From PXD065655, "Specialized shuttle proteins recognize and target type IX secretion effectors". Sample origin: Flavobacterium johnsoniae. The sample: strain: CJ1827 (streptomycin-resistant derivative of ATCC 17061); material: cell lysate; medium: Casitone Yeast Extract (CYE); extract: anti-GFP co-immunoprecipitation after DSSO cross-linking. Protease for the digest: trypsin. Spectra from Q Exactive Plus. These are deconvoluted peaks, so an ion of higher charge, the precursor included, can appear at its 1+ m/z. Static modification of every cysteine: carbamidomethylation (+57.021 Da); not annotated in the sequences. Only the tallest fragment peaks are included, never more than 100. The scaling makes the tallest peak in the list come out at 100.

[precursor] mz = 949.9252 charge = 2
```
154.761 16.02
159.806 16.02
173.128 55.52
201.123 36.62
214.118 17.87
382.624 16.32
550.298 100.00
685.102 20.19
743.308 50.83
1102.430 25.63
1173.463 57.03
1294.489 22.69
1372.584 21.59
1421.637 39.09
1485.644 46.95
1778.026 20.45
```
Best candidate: TVVNPSQAN(+0.98)DM(+15.99)SAYQEK (fair, 70%); else TVVNPSQANDM(+15.99)SAYQ(+0.98)EK (speculative, 15%)
Measured neutral mass: 1897.836 Da
Annotation for the first candidate:
y(10) 1173.463
a(2) 173.128
y(13)^2 743.308
b(2) 201.123
y(9) 1102.430
VN internal 214.118